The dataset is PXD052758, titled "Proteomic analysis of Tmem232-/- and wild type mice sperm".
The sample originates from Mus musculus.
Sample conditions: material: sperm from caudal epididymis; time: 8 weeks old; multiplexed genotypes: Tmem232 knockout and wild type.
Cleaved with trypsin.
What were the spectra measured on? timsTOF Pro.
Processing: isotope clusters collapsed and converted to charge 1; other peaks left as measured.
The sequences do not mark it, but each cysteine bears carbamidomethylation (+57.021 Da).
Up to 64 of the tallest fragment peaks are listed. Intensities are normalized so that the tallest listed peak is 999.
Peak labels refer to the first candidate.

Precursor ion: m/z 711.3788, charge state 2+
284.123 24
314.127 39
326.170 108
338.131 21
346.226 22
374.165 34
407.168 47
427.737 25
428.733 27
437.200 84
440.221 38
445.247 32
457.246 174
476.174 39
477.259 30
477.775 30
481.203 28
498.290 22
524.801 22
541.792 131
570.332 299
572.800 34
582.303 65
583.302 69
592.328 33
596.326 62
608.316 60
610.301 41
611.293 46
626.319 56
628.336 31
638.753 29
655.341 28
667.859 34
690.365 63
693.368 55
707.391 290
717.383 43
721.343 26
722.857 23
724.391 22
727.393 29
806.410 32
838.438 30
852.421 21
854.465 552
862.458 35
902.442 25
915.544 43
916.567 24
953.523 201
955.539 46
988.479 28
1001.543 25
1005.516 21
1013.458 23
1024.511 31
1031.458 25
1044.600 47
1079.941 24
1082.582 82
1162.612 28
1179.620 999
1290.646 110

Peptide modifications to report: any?
None.

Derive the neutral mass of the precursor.
By the relation M = (m/z − 1.00728) × 2, M is 1420.743 Da.

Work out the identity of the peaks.
457.25: y4; 570.33: y5; 707.39: y6; 854.47: y7; 427.74: y7++; 953.52: y8; 1082.58: y9; 541.79: y9++; 1179.62: y10; 852.42: b7; 440.22: y4-NH3; 690.37: y6-NH3; 1162.61: y10-NH3; 1290.65: y11-H2O; 326.17: internal-PEV

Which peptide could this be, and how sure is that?
LEPEVFHLNPAR
ID confidence: 99%